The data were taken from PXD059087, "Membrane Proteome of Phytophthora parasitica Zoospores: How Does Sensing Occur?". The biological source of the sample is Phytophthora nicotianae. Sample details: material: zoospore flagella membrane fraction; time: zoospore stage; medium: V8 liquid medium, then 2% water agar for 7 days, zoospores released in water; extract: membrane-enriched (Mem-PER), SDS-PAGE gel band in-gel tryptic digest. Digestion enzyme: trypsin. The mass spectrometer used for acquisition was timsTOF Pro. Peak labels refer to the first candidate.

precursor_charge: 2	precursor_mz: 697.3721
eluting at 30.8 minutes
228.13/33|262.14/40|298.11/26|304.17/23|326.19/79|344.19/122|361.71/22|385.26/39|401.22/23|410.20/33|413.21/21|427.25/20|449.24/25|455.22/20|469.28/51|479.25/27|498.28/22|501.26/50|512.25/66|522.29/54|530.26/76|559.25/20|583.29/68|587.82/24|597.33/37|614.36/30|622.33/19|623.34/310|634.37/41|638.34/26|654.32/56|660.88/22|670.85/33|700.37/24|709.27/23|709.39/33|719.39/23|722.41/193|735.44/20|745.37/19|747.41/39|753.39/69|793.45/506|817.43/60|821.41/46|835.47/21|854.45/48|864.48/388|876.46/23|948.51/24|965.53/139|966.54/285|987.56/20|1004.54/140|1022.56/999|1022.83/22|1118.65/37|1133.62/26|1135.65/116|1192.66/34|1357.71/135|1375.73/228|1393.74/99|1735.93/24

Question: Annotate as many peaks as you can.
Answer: b7-H2O at 512.25, y4 at 522.29, b7 at 530.26, b8-H2O at 583.29, y5 at 623.34, b9-H2O at 654.32, y6 at 722.41, b10-H2O at 753.39, y7 at 793.45, y8 at 864.48, y9-NH3 at 948.51, y9 at 965.53, y10-H2O at 1004.54, y10 at 1022.56, y11 at 1135.65, y12 at 1192.66, precursor at 1393.74

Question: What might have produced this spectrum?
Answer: GGSGLGTAAVTIFDK
Probability: 99%

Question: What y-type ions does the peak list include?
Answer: y4, y5, y6, y7, y8, y9, y10, y11 and y12.